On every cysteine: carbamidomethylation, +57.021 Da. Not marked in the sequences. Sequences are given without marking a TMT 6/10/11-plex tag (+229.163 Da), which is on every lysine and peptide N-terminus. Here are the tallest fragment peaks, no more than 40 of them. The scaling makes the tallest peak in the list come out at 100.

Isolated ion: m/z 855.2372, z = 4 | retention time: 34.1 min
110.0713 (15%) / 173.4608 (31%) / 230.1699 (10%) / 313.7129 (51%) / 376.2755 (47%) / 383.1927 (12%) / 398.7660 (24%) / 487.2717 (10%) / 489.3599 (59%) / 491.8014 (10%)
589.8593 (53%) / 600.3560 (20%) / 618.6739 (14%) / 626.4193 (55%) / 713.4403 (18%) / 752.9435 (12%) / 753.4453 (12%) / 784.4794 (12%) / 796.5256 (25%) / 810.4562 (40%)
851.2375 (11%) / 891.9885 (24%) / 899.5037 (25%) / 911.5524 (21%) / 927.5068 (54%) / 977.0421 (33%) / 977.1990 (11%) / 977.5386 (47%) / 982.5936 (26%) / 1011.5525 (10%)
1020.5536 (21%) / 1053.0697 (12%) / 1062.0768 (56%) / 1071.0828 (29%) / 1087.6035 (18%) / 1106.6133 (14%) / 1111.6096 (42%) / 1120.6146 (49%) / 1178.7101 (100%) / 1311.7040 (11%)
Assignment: GAEILADTFKDYAVSTVPVADGLHLK (almost certain)
Modified residues: only the fixed ones | Elemental formula: C148[13C]12H256N33[15N]3O45 | Calculated mass: 3416.9164 Da | Share of listed intensity explained: 91% | Bond coverage: 19 of 25 | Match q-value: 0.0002 | Protein match: N(G),N(G)-dimethylarginine dimethylaminohydrolase 1 (DDAH1, O94760) | Organism: Homo sapiens | Precursor neutral mass: 3416.920 Da | Order not shown by the fragments: G1-E3, T8-K10, P18-V19, G22-L23
Ion assignments: 110.0713 = imm(H), 230.1699 = cleaved tag, 313.7129 = y3²⁺, 376.2755 = y1, 383.1927 = PVAD internal, 398.7660 = y5²⁺, 487.2717 = b3, 489.3599 = y2, 491.8014 = y7²⁺, 589.8593 = y9²⁺, 600.3560 = b4, 626.4193 = y3, 713.4403 = b5, 752.9435 = b10²⁺, 753.4453 = b10²⁺ 13C, 784.4794 = b6, 796.5256 = y5, 810.4562 = b11²⁺, 891.9885 = b12²⁺, 899.5037 = b7, 911.5524 = y6, 927.5068 = b13²⁺, 977.0421 = b14²⁺, 977.1990 = b24³⁺, 977.5386 = b14²⁺ 13C, 982.5936 = y7, 1011.5525 = b15-H2O²⁺, 1020.5536 = b15²⁺, 1062.0768 = b16-H2O²⁺, 1071.0828 = b16²⁺, 1111.6096 = b17-H2O²⁺, 1120.6146 = b17²⁺, 1178.7101 = y9, 1311.7040 = b21²⁺

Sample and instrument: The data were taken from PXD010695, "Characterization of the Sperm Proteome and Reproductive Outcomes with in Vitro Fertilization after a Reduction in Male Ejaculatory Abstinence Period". organism=Homo sapiens. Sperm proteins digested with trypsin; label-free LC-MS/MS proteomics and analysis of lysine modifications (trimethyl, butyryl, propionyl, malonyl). Sample conditions: material: sperm from semen; clinical group: normal. Proteins were subjected to digestion with trypsin. Measured on Orbitrap Fusion (HCD).